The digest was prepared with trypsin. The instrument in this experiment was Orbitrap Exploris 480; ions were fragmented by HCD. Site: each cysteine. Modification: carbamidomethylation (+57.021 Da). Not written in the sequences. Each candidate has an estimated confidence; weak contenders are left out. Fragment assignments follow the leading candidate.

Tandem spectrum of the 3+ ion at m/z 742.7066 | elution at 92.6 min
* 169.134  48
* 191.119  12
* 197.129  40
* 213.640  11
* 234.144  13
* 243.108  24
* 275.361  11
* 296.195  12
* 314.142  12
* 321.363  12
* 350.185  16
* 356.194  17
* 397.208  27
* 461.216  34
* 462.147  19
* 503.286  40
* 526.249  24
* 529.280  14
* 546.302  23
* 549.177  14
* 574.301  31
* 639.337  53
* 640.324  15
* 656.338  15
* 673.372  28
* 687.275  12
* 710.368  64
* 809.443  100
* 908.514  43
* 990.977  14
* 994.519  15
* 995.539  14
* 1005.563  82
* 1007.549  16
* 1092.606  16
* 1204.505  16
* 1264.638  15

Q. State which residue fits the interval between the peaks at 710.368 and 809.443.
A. The residue matching the gap of 99.075 is valine (V), residue mass 99.068.

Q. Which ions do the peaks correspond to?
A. 809.443: y7, 1005.563: y9, 710.368: y6, 639.337: y5, 169.134: PV-CO internal, 908.514: y8, 503.286: y9++, 197.129: PV internal, 461.216: b4, 574.301: b5, 673.372: b6, 397.208: y3, 526.249: y4, 243.108: NQ internal, 546.302: a5, 356.194: NQI internal, 1092.606: y10, 1204.505: b12-NH3, 1264.638: y12, 656.338: b6-NH3, 234.144: y2, 191.119: a2, 296.195: PVV internal

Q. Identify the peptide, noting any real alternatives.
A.
1. FANQIVSSDGDSPVVALEYSK - 0.90

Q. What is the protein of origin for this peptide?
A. Late endosomal/lysosomal adaptor and MAPK and MTOR activator 5 (RvY_05364, A0A1D1UUT5, Ramazzottius varieornatus), residues 51 to 71.

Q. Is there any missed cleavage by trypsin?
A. No.

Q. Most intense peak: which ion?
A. At m/z 809.443 the ion is y7, which denotes the last 7 residues (VALEYSK), charge 1+.

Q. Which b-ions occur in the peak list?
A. b4, b5 and b6.